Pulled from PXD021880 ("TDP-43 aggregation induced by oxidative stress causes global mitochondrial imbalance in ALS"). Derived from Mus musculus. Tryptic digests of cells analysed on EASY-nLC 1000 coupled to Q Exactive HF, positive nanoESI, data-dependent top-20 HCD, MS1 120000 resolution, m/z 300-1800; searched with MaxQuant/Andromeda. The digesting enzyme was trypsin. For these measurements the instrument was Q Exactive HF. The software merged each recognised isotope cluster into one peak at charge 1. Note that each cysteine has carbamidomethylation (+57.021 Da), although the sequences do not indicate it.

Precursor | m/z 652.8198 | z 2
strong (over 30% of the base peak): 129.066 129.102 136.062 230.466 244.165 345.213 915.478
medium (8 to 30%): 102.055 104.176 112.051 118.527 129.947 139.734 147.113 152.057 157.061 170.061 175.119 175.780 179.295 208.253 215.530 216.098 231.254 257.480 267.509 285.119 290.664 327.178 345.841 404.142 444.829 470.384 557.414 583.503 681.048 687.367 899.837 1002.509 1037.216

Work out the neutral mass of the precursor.
The expression (m/z − 1.00728) × 2 evaluates to 1303.625 Da.

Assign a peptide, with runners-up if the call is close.
AGSSSDLENVTPK, firm

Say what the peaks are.
mz,ion
102.055,imm(E)
129.066,b2
129.102,y1-H2O
147.113,y1
216.098,b3
244.165,y2
285.119,b4-H2O
345.213,y3
687.367,y6
915.478,y8
1002.509,y9

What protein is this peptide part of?
Synaptotagmin-4 (Syt4, P40749), residues 112 to 124.